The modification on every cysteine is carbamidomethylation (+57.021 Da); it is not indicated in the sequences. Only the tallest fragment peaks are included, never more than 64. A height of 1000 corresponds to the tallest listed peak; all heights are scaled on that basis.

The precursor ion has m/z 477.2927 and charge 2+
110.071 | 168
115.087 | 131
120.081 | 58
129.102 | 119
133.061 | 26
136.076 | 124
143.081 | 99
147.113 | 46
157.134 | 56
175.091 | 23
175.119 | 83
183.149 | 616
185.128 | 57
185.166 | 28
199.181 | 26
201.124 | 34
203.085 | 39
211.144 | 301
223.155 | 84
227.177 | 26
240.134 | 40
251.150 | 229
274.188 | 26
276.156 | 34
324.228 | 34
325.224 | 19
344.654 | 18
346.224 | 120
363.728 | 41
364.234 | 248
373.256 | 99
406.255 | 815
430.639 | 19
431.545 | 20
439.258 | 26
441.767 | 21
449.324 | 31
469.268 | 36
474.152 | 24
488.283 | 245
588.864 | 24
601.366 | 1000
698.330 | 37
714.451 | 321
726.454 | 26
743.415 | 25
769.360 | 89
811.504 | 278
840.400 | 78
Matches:
1. AAPIIDVVR - secure
Monoisotopic mass: 952.5706 Da | Share of listed intensity explained: 68% | Source protein: Large ribosomal subunit protein uL15 (RPL27A, P46776) | Species: Homo sapiens | Stretches of unproven order: none
Labelled peaks:
mz,ion
115.087,a2
143.081,b2
175.119,y1
183.149,int PI-CO
199.181,int II-CO
211.144,int PI
227.177,int II
240.134,b3
274.188,y2
324.228,int PII
373.256,y3
406.255,y7^2+
439.258,int PIID
488.283,y4
601.366,y5
714.451,y6
811.504,y7

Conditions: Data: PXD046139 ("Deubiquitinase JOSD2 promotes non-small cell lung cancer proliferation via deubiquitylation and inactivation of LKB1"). Sample source (organism): Homo sapiens. Proteolytic enzyme: trypsin. Recorded with HCD fragmentation (instrument: Q Exactive Plus).